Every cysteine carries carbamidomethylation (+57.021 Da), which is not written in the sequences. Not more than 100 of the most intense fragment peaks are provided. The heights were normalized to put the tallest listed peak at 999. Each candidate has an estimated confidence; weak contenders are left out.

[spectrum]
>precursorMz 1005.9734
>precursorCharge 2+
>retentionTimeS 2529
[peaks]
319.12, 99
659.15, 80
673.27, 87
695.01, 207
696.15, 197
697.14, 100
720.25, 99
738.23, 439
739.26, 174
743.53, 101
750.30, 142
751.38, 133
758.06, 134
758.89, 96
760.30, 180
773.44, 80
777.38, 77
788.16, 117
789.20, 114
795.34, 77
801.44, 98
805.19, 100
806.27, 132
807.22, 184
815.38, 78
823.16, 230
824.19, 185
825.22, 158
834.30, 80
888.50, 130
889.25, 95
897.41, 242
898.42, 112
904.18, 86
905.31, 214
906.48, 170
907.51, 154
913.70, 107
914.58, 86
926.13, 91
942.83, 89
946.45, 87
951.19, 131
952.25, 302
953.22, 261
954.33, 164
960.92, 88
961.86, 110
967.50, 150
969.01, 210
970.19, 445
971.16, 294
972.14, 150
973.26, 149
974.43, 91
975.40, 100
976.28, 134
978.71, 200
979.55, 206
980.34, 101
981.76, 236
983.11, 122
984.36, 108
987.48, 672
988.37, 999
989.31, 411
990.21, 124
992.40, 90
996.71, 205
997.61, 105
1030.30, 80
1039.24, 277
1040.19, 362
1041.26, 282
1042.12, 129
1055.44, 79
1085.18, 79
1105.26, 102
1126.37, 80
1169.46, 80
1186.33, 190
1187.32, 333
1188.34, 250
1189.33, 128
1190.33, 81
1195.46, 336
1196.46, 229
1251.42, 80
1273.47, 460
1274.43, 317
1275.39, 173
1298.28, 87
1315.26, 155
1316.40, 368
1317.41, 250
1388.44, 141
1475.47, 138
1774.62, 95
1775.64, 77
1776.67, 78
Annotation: y6 (673.27) | y13²⁺ (695.01) | b6-H2O (720.25) | b6 or y14²⁺ (738.23) | y7 (760.30) | b7-H2O (777.38) | b7 (795.34) | y8 (889.25) | b11 (1251.42) | y12 (1273.47) | y12 M+1 (1274.43) | y13 (1388.44) | y14 (1475.47) | y16 (1774.62) | y16 M+1 (1775.64)
Sequence: HVLWSN[Deamidated]GPETESPTVDNK
Confidence in the match: 90%
Could also be: none in contention
Formula: C87H131N23O32
Mass error: -0.4 ppm
Cleavages seen: 8 of 17
Observed mass: 2009.932 Da
Residues whose order the peaks leave open: H1-V2, L3-W4, P8-T10, P13-K18

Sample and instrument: Protease for the digest: trypsin. Precursor fragmentation: CID. Fragments were measured at unit resolution, so match them within 0.5 m/z.